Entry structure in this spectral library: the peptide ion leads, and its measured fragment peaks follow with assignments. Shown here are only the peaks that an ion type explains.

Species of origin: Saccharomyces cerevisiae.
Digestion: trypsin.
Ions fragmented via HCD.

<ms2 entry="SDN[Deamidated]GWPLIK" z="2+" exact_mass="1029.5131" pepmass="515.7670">
<mz>129.103 130.087 147.114 159.092 175.072 183.150 203.067 211.145 260.198 324.231 359.137 373.285 456.188 470.336 656.419 713.438 828.464 943.501</mz>
<intensity>21 19 34 35 65 11 47 38 28 14 9 9 7 100 12 24 54 9</intensity>
<assignment>"y(1)-H2O" "y(1)-NH3" "y(1)" "immonium W" "a(2)" "internal PL-CO" "b(2)" "internal PL" "y(2)" "internal PLI" "internal N[Deamidated]GW" "y(3)" "internal N[Deamidated]GWP" "y(4)" "y(5)" "y(6)" "y(7)" "y(8)"</assignment>
</ms2>
How sure: 0.99

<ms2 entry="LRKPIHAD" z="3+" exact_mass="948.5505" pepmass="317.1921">
<mz>110.072 134.046 205.083 253.168 276.644 342.142 373.247 398.290</mz>
<intensity>62 64 20 36 23 22 100 31</intensity>
<assignment>"immonium H" "y(1)" "y(2)" "b(2)-NH3" "y(5) 2+" "y(3)" "b(6) 2+" "b(3)"</assignment>
</ms2>
How sure: 0.95

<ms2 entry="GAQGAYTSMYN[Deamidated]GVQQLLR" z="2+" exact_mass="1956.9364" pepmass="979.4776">
<mz>101.071 129.067 136.076 175.120 257.126 385.186 813.509 928.521 1091.586 1222.640 1309.681 1410.706 1573.785</mz>
<intensity>46 29 70 63 44 22 100 54 79 34 78 84 53</intensity>
<assignment>"a(2)" "b(2)" "immonium Y" "y(1)" "b(3)" "b(5)" "y(7)" "y(8)" "y(9)" "y(10)" "y(11)" "y(12)" "y(13)"</assignment>
</ms2>
How sure: 0.99

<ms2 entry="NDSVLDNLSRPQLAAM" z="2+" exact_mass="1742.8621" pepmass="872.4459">
<mz>150.059 221.095 228.136 230.078 299.100 317.113 398.169 405.217 786.431 1100.594 1114.557 1215.619 1328.713 1410.765</mz>
<intensity>19 35 39 77 100 23 47 18 19 45 35 58 66 17</intensity>
<assignment>"y(1)" "y(2)" "internal NL" "b(2)" "b(3)-H2O" "b(3)" "b(4)-H2O" "y(4)" "y(7)" "y(10)" "b(10)" "y(11)" "y(12)" "y(13)-NH3"</assignment>
</ms2>
How sure: 0.99

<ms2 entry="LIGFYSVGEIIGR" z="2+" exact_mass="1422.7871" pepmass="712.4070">
<mz>120.081 136.076 175.120 177.104 199.182 205.098 227.177 284.199 318.185 458.309 644.376 743.446 830.478 993.547 1140.612 1197.633 1310.718</mz>
<intensity>30 40 14 9 84 9 39 38 14 10 53 25 56 65 11 100 9</intensity>
<assignment>"immonium F" "immonium Y" "y(1)" "internal GF-CO" "a(2)" "internal GF" "b(2)" "b(3)" "internal IGF" "y(4)" "y(6)" "y(7)" "y(8)" "y(9)" "y(10)" "y(11)" "y(12)"</assignment>
</ms2>
How sure: 0.99